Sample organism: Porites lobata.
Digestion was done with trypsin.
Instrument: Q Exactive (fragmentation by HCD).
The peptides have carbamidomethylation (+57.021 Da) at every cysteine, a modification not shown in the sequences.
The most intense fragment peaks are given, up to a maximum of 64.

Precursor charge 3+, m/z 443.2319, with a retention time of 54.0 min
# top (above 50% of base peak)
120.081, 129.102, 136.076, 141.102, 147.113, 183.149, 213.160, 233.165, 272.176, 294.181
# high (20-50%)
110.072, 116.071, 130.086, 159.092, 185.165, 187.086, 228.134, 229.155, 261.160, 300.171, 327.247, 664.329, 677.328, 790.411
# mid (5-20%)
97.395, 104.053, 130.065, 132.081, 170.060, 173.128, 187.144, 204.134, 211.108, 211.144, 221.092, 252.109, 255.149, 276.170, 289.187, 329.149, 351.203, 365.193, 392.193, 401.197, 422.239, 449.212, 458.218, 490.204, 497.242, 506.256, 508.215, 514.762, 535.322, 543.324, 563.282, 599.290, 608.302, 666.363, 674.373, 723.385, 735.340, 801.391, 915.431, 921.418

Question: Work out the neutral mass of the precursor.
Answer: 1326.674 Da = 3 × (m/z − 1.00728).

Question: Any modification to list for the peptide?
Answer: Negative.

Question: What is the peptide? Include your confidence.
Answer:
  LWLNHTGPDFK - 0.98

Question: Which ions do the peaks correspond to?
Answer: y2 = 294.181 | F immonium = 120.081 | y1-H2O = 129.102 | y1 = 147.113 | a2 = 272.176 | W immonium = 159.092 | y1-NH3 = 130.086 | H immonium = 110.072 | y6 = 664.329 | b2 = 300.171 | y5 = 563.282 | y4 = 506.256 | y2-H2O = 276.170 | y7 = 801.391 | int LNH = 365.193 | y10-NH3²⁺ = 599.290 | y7²⁺ = 401.197 | y9²⁺ = 514.762 | y8 = 915.431 | y8²⁺ = 458.218 | y7-H2O²⁺ = 392.193 | y8-H2O²⁺ = 449.212